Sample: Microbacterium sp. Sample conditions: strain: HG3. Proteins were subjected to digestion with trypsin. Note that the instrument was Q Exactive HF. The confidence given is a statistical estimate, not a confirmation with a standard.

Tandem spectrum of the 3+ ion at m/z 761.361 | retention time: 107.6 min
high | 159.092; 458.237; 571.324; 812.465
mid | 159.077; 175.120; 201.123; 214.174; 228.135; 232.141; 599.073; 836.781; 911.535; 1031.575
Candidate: DAWQSAYGDETFVQLLPEGR
Confidence: 90%
Alternatives: nothing close
PTMs: none
Theoretical neutral mass: 2281.0651 Da
Explained intensity: 80%
Bonds covered: 6 of 19
Neutral mass: 2281.061 Da
Order not fixed by the main ion series: D1-F12, Q14-L15, P17-E18
Explained peaks:
mz,ion
159.092,immonium W
458.237,y_4
571.324,y_5
812.465,y_7
175.120,y_1
232.141,y_2
911.535,y_8
228.135,VQ internal
159.077,a_2